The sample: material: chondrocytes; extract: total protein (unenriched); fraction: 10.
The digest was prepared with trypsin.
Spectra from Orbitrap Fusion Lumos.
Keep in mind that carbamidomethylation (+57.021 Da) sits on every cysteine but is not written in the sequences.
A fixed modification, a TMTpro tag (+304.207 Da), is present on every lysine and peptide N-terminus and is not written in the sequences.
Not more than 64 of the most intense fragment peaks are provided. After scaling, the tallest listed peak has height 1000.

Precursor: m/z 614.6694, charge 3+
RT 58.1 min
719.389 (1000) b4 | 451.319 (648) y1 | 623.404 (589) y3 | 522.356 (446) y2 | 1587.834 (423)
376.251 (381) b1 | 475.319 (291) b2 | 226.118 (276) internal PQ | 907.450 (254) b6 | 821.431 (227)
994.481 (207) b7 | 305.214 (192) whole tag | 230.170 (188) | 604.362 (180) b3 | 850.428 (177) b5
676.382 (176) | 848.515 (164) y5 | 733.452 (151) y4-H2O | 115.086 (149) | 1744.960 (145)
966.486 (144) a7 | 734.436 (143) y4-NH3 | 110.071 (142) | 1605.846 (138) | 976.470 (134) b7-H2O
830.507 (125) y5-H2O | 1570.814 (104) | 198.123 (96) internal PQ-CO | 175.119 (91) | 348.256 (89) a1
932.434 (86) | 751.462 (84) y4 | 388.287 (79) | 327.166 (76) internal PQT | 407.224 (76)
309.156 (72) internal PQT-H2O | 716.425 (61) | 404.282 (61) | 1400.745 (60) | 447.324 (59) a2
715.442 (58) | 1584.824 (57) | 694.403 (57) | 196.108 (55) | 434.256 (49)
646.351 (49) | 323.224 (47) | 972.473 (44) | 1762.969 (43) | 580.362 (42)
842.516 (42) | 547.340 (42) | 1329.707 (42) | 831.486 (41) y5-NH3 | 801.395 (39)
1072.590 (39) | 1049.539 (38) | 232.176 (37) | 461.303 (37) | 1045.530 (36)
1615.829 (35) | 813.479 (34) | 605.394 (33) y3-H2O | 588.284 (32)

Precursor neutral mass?
From (m/z − 1.00728) × 3 we get 1840.986 Da.

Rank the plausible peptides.
AVEDMGSPQTAK, 0.99